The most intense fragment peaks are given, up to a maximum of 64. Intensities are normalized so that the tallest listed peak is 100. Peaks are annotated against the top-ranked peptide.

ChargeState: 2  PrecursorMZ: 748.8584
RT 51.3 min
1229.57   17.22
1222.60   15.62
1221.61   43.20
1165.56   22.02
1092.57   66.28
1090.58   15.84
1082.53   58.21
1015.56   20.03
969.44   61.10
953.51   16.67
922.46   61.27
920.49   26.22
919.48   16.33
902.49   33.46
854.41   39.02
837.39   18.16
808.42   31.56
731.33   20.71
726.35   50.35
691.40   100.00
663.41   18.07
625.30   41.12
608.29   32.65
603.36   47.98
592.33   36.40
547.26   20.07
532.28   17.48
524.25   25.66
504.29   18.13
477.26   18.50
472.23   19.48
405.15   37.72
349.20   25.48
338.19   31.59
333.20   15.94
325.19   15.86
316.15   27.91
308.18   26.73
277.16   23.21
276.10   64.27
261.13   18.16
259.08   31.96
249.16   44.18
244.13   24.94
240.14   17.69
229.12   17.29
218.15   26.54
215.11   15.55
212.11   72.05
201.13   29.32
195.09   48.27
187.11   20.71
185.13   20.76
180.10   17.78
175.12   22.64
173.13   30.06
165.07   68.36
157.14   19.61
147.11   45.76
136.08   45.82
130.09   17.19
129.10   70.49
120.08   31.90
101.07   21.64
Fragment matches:
147.11: y1 +K
218.15: y2 +A
349.20: y3 +M
477.26: y4 +Q
608.29: y5 +M
808.42: y7 +SL
922.46: y8 +N
1092.57: y10 +GI
1221.61: y11 +E
276.10: b2 +M(ox)Q
405.15: b3 +E
129.10: y1-H2O
130.09: y1-NH3
201.13: y2-NH3
212.11: b2-CH4SO
259.08: b2-NH3
101.07: immonium Q
Best hit: M(ox)QEGINSLMQMAK [confident]
Mods: oxidation on M1 | Error: +12.6 ppm | Cleavages seen: 9 of 12 | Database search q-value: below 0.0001 | Neutral mass: 1495.702 Da | Residues whose order the peaks leave open: M1-Q2, G4-I5, S7-L8
Likely also present: GHIGLNVPNIM(ox)LDQTTGEYR (3+, m/z 748.72): y1 175.12, b2 195.09, b3 308.18, y2 338.19, y4 524.25, b6 592.33, y5 625.30, b7 691.40, y6 726.35, y7 854.41, b9 902.49, y8 969.44, y9 1082.53

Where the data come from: Sample details: material: bacterial cells; medium: meat simulation medium; time: exponential growth phase. The digest was prepared with trypsin. MS instrument: Q Exactive HF-X | fragmentation: HCD.